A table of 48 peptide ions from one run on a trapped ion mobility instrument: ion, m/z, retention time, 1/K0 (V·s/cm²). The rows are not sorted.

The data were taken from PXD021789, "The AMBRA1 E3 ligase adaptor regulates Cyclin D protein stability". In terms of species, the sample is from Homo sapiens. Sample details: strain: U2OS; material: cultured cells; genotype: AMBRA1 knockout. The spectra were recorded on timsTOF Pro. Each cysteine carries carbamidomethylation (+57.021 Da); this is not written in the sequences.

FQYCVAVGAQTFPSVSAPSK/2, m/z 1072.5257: 23.8 min, 1/K0 1.251
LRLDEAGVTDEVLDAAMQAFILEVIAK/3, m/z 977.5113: 47.0 min, 1/K0 1.066
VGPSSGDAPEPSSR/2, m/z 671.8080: 6.3 min, 1/K0 0.939
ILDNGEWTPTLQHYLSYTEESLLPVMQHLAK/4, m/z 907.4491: 40.4 min, 1/K0 1.059
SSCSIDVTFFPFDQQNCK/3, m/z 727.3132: 19.4 min, 1/K0 0.893
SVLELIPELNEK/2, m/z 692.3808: 27.9 min, 1/K0 0.994
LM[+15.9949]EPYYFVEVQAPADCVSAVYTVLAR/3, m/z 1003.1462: 36.5 min, 1/K0 1.078
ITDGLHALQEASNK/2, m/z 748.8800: 13.9 min, 1/K0 1.049
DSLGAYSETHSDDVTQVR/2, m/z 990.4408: 13.5 min, 1/K0 1.167
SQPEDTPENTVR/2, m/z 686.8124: 6.2 min, 1/K0 0.947
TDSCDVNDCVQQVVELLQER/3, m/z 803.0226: 33.4 min, 1/K0 1.003
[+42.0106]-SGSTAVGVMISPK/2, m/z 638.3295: 16.9 min, 1/K0 0.966
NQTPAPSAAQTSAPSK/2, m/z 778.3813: 6.3 min, 1/K0 1.021
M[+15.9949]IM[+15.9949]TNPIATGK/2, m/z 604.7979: 10.0 min, 1/K0 0.923
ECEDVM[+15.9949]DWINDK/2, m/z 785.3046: 18.2 min, 1/K0 1.022
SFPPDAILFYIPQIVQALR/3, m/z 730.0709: 47.0 min, 1/K0 0.968
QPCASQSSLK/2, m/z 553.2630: 1.3 min, 1/K0 0.884
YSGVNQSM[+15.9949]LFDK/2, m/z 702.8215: 15.1 min, 1/K0 0.988
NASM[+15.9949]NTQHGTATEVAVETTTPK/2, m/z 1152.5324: 10.2 min, 1/K0 1.246
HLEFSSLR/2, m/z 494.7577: 13.1 min, 1/K0 0.856
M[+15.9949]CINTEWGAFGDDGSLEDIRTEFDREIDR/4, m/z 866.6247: 30.5 min, 1/K0 1.068
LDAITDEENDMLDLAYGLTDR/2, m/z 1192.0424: 34.9 min, 1/K0 1.263
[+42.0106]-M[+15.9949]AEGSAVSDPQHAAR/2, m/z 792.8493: 6.3 min, 1/K0 1.032
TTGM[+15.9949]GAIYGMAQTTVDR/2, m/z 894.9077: 17.8 min, 1/K0 1.104
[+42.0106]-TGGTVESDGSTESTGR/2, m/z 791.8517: 9.9 min, 1/K0 1.028
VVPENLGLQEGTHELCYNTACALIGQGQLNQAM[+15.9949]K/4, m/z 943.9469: 26.1 min, 1/K0 1.141
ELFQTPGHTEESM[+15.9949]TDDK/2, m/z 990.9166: 11.8 min, 1/K0 1.142
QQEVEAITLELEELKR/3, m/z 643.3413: 26.7 min, 1/K0 0.954
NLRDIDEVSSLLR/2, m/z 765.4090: 23.4 min, 1/K0 1.008
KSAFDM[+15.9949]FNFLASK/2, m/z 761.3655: 3.6 min, 1/K0 1.053
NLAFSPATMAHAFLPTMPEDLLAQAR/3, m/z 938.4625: 37.4 min, 1/K0 1.057
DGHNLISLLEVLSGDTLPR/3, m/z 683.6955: 40.7 min, 1/K0 0.963
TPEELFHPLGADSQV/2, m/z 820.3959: 23.0 min, 1/K0 1.061
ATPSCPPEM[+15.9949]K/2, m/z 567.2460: 1.0 min, 1/K0 0.861
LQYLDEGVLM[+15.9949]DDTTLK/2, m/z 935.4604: 39.5 min, 1/K0 1.137
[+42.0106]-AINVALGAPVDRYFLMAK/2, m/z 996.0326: 39.2 min, 1/K0 1.192
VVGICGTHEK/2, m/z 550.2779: 4.3 min, 1/K0 0.906
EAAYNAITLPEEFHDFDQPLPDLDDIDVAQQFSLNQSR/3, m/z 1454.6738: 36.9 min, 1/K0 1.260
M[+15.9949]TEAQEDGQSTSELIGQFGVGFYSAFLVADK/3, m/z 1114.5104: 39.1 min, 1/K0 1.240
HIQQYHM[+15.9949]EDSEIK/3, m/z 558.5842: 5.5 min, 1/K0 0.856
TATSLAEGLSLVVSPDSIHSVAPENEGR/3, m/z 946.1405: 28.1 min, 1/K0 1.079
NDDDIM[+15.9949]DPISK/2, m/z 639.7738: 11.1 min, 1/K0 0.932
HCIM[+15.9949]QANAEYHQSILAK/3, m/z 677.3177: 11.0 min, 1/K0 0.956
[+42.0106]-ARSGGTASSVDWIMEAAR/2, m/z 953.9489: 9.9 min, 1/K0 1.202
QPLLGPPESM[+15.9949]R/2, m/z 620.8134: 13.3 min, 1/K0 0.927
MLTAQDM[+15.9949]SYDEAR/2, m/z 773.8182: 10.9 min, 1/K0 1.019
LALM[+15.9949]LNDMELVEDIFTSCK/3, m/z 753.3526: 39.4 min, 1/K0 0.991
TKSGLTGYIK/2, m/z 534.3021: 14.8 min, 1/K0 0.873